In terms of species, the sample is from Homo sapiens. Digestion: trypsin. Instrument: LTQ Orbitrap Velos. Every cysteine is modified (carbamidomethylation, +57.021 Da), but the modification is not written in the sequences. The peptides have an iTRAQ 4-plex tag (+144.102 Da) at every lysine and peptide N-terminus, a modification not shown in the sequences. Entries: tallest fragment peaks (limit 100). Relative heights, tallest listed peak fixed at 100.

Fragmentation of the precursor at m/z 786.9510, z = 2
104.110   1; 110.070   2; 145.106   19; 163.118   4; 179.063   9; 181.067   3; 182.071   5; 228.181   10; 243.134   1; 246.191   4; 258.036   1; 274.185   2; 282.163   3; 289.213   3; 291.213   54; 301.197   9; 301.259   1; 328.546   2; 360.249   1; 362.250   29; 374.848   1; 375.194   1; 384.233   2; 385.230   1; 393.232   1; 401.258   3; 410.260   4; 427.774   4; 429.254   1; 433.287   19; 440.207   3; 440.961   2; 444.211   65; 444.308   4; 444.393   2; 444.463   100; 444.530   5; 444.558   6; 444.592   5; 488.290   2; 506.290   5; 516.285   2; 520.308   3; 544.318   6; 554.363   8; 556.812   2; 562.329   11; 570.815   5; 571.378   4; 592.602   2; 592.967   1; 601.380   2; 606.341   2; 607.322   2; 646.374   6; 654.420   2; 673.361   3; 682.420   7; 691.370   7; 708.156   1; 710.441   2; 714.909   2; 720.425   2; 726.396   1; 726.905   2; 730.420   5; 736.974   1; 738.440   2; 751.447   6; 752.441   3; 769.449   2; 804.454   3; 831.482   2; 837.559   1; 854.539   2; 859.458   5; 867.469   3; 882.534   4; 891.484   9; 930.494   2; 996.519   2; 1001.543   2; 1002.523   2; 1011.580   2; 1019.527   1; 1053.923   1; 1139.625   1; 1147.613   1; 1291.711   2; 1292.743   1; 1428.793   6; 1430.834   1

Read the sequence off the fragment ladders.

For precursor m/z 786.9510 and charge 2+: neutral mass 1571.887 Da.

Starting from water plus a proton (19.018), the y series reads from the C-terminus:
y1 291.213: +272.195 = K(+144.10)
y2 362.250: +71.037 = A
y3 433.287: +71.037 = A
y4 562.329: +129.042 = E
y5 691.370: +129.041 = E
y6 804.454: +113.084 = L/I
y7 891.484: +87.030 = S
End of the y ladder to MH+: 681.41 = a gap (residues unknown)

b-ion ladder, read starting at the N-terminus, from a single proton (1.007):
b1 282.163: +281.156 = H with the terminal +144.10
b2 554.363: +272.200 = K(+144.10)
b3 682.420: +128.057 = Q
b4 769.449: +87.029 = S
b5 882.534: +113.085 = L/I
b6 1011.580: +129.046 = E

This spectrum was matched to HKQSLEEAAK, which has a computed mass of 1571.900 Da. The masses do not tell L from I, so that choice is not read from the ladders.

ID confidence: 0.99
Assignments:
  110.07 immonium H
  145.11 intact tag
  274.19 y1-17
  282.16 b1
  291.21 y1
  362.25 y2
  433.29 y3
  488.29 internal-KQS
  506.29 b6^2
  544.32 y4-18
  554.36 b2
  562.33 y4
  570.82 b7^2
  601.38 internal-KQSL
  646.37 y9^2
  654.42 a3
  673.36 y5-18
  682.42 b3
  691.37 y5
  751.45 b4-18
  752.44 b4-18+i
  769.45 b4
  804.45 y6
  854.54 a5
  882.53 b5
  891.48 y7
  1001.54 y8-18
  1002.52 y8-17
  1011.58 b6